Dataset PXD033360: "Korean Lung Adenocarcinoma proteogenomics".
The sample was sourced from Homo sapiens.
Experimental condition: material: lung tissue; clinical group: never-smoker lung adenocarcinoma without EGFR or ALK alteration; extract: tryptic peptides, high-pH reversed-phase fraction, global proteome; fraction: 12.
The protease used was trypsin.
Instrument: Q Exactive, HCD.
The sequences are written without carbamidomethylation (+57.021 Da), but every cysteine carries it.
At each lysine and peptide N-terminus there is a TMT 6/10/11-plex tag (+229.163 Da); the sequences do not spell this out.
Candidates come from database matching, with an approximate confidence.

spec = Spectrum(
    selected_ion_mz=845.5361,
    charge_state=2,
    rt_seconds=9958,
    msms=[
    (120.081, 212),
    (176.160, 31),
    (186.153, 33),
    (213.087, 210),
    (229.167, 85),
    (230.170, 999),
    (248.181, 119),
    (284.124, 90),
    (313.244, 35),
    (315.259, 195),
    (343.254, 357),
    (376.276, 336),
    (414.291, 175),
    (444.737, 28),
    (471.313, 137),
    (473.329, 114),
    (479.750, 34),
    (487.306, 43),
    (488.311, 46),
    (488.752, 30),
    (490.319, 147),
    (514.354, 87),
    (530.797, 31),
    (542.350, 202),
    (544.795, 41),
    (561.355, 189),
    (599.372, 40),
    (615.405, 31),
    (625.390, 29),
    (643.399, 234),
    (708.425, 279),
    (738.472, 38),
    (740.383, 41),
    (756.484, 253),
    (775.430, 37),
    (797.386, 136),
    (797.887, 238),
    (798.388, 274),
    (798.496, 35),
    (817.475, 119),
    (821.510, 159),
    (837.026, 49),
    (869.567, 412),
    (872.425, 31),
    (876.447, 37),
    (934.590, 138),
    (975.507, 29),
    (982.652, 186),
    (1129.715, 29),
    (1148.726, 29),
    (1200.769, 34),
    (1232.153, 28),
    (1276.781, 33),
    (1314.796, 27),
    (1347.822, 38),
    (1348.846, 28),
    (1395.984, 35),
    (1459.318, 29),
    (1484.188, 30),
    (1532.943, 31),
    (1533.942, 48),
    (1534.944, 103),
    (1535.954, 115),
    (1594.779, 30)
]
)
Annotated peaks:
imm. F	120.081
cleaved tag	230.170
a1	315.259
b1	343.254
y1	376.276
b2	414.291
b3	471.313
y2	490.319
a4	514.354
b4	542.350
y3	561.355
a5	615.405
b5-H2O	625.390
b5	643.399
y4	708.425
b6-H2O	738.472
b6	756.484
y5	821.510
prec-NH3^2	837.026
b7	869.567
y6	934.590
b8	982.652
b9	1129.715
y8	1148.726
y10	1276.781
b11	1314.796
y11	1347.822
Best hit: LAGATLLIFANK (99%)
Mods: only the fixed ones
Molecular formula: C74[13C]8H138N16[15N]2O19
Calculated mass: 1689.0595 Da
Mass error: -1.1 ppm
Matched intensity: 67%
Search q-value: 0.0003
Organism: Homo sapiens
Stretches of unproven order: none